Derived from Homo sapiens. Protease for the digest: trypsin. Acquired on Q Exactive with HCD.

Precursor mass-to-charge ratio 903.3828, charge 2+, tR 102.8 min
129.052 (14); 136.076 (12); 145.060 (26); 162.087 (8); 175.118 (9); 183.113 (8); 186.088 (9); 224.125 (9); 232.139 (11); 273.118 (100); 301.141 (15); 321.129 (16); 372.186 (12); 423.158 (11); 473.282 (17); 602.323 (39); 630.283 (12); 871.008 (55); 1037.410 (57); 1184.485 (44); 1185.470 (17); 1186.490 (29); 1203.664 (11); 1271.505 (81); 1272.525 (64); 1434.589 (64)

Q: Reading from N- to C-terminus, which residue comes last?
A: The residue is arginine (R).

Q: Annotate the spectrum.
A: 136.076 imm(Y), 145.060 b2, 175.118 y1, 186.088 internal-GQ, 232.139 y2, 273.118 b3, 372.186 b4, 473.282 y5, 602.323 y6, 1037.410 y10, 1184.485 y11, 1271.505 y12

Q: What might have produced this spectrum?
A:
1. SGQVYSFGC[Methylthio]NDEGALGR (99%)

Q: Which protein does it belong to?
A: Regulator of chromosome condensation (RCC1, P18754), residues 85 to 101.